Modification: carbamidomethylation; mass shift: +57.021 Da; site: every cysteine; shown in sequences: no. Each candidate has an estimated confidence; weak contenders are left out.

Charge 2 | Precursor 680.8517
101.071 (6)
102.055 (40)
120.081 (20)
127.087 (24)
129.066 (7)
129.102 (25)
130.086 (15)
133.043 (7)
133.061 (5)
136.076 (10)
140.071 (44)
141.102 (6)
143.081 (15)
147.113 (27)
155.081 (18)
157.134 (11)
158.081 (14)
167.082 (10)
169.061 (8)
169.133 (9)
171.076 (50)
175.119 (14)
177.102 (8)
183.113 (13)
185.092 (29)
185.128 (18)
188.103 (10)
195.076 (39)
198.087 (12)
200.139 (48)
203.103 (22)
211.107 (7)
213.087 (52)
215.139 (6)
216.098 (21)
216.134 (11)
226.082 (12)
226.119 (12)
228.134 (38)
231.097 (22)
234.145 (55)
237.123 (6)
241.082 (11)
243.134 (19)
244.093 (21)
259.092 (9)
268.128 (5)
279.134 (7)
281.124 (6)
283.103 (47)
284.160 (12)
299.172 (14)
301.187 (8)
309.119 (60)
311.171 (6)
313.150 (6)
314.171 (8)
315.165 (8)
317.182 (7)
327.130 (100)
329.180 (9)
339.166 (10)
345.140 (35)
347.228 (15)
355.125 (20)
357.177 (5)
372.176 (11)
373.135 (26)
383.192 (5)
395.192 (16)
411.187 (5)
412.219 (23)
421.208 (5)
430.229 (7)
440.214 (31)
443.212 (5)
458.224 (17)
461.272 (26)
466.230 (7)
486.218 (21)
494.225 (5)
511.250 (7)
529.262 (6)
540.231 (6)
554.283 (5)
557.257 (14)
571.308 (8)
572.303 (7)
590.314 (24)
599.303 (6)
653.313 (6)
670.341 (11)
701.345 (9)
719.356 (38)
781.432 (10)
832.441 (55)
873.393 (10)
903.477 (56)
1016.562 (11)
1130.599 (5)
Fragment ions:
147.113: y1
234.145: y2
347.228: y3
461.272: y4
590.314: y5
719.356: y6
832.441: y7
903.477: y8
1016.562: y9
1130.599: y10
231.097: b2
345.140: b3
458.224: b4
529.262: b5
129.102: y1-H2O
130.086: y1-NH3
216.134: y2-H2O
572.303: y5-H2O
701.345: y6-H2O
213.087: b2-H2O
327.130: b3-H2O
440.214: b4-H2O
511.250: b5-H2O
102.055: a1
203.103: a2
430.229: a4
299.172: NLA internal
311.171: TNL-H2O internal
314.171: ALE internal
315.165: NIS internal
329.180: TNL internal
339.166: ENI-H2O internal
355.125: EEN-H2O internal
357.177: ENI internal
372.176: LEE internal
373.135: EEN internal
443.212: ALEE internal
486.218: LEEN internal
Hits: {"ETNLALEENISK": "99%"}
Mods: none | Monoisotopic mass: 1359.6882 Da | Precursor mass error: +0.5 ppm | Share of listed intensity explained: 48% | Precursor neutral mass: 1359.689 Da

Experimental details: Proteolysis: trypsin. Data acquired on Q Exactive.